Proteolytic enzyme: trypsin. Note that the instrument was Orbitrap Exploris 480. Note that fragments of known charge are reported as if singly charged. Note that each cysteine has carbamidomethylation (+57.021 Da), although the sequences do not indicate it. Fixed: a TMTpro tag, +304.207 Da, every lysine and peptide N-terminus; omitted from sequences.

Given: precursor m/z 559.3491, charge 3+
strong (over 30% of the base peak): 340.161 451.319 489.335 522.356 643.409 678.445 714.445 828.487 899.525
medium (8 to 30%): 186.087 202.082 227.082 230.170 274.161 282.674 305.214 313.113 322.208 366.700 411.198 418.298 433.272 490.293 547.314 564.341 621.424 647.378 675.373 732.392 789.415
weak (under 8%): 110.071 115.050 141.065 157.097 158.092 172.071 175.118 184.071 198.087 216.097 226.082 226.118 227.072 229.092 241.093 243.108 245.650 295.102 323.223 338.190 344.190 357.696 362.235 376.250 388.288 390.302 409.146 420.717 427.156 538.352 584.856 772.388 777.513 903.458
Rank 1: LAPGANAVGVAK
Confidence in the match: near certain
Other possibilities: -
Modified residues: only the fixed ones | Molecular formula: C63[13C]14H132N16[15N]4O20 | Calculated mass: 1675.0278 Da | Precursor mass error: -1.4 ppm | Matched intensity: 62% | Backbone bonds with an ion: 10 of 11 | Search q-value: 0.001 | Precursor neutral mass: 1675.025 Da
Matched peaks: 489.34 b_2, 899.53 b_7, 714.45 b_5, 678.45 y_4, 522.36 y_2, 643.41 b_4, 451.32 y_1, 340.16 internal PGAN, 828.49 b_6, 418.30 b_1, 305.21 tag ion, 621.42 y_3, 186.09 internal AN, 411.20 internal PGANA, 777.51 y_5, 226.12 internal APG, 243.11 internal GAN, 390.30 a_1, 158.09 internal AN-CO, 157.10 internal VG